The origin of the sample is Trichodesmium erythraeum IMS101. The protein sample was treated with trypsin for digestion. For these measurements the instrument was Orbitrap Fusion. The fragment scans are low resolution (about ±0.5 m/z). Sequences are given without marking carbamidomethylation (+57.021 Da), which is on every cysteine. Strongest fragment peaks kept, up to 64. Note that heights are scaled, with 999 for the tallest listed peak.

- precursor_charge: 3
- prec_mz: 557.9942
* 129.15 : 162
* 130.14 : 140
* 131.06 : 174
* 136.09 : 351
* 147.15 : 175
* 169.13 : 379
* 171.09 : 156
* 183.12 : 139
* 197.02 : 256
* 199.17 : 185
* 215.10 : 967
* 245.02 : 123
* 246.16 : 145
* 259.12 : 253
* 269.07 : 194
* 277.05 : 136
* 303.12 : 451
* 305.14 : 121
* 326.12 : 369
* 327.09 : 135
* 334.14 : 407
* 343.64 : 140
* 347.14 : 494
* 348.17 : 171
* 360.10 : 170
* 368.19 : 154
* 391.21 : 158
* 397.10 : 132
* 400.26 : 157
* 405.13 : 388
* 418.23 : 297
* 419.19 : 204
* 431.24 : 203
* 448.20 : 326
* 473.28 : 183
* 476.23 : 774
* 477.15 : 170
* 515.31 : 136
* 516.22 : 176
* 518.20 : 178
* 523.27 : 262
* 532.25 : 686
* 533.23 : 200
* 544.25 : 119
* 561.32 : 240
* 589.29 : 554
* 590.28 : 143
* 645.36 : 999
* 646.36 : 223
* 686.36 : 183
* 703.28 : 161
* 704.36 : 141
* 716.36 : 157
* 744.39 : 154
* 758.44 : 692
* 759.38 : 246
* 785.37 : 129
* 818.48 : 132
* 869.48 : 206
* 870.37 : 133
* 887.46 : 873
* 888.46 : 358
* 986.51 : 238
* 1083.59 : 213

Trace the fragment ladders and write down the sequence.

The precursor has m/z 557.9942 and charge 3+, which gives a neutral mass of 1670.961 Da.

y ladder, read from the C-terminal end, beginning with water plus a proton (19.018):
y1 147.15: +128.13 = K/Q
y2 246.16: +99.01 = V
y3 347.14: +100.98 = T
y4 418.23: +71.09 = A
y5 532.25: +114.02 = N
y6 645.36: +113.11 = L/I
y7 758.44: +113.08 = L/I
y8 887.46: +129.02 = E
y9 986.51: +99.05 = V
y10 1083.59: +97.08 = P
Intact peptide (MH+) less the final y ion: 588.38 = unidentified residues

From a start of one proton (1.007), the b ions read from the N-terminal end:
b2 171.09: +170.08 = perhaps A + V, or G + L/I (order unknown)
b3 334.14: +163.05 = Y
b5 518.20: +184.06 = perhaps A + L/I, or P + S (order unknown)
b6 589.29: +71.09 = A
b7 686.36: +97.07 = P
b8 785.37: +99.01 = V

Partial sequence: [170.08]Y[184.06]APVELLNATV(K/Q). I and L are not distinguished.

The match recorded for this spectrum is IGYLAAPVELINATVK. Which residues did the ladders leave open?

IG accounts for the 170.08 gap (calc. 170.106).
LA accounts for the 184.06 gap (calc. 184.121).
The peptide's calculated mass is 1670.961 Da.

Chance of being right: 99%
Peak annotations: y1 147.15; y2 246.16; y3 347.14; y4 418.23; y5 532.25; y6 645.36; y7 758.44; y8 887.46; y9 986.51; y10 1083.59; b2 171.09; b3 334.14; b5 518.20; b6 589.29; b7 686.36; b8 785.37; y4-H2O 400.26; y8-H2O 869.48; a6 561.32; immonium Y 136.09; y5+i 533.23; b6+i 590.28; y6+i 646.36; y7+i 759.38; y8-H2O+i 870.37; y8+i 888.46